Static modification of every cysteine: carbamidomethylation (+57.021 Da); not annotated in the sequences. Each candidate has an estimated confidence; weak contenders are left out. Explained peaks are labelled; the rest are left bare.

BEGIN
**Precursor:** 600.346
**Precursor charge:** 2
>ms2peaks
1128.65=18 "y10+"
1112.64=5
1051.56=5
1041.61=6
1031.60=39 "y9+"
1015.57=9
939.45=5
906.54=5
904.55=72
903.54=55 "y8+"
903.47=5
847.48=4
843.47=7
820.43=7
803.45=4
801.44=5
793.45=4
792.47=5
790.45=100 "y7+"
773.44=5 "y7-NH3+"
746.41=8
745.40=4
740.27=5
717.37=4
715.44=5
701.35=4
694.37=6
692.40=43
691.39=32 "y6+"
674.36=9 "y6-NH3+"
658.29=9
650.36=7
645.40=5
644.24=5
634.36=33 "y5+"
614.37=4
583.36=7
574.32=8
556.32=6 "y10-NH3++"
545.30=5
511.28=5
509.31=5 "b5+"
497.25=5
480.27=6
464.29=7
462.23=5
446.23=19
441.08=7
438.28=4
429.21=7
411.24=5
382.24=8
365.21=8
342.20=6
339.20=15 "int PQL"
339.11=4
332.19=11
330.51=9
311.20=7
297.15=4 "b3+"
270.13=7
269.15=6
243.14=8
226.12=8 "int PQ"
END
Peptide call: APQLVGQFIAR
Estimated probability: 99%
PTMs: none
Formula: C55H90N16O14
Share of listed intensity explained: 44%
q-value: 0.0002
Source protein: Programmed cell death protein 4 (Pdcd4, Q61823)
Organism: Mus musculus
Measured neutral mass: 1198.677 Da

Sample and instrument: The sample comes from Mus musculus. Conditions of this sample: material: sperm from caudal epididymis; time: 8 weeks old; multiplexed genotypes: Tmem232 knockout and wild type. Enzyme: trypsin. The spectra were recorded on timsTOF Pro. Charge deconvolution was applied to those fragments whose charge was readable.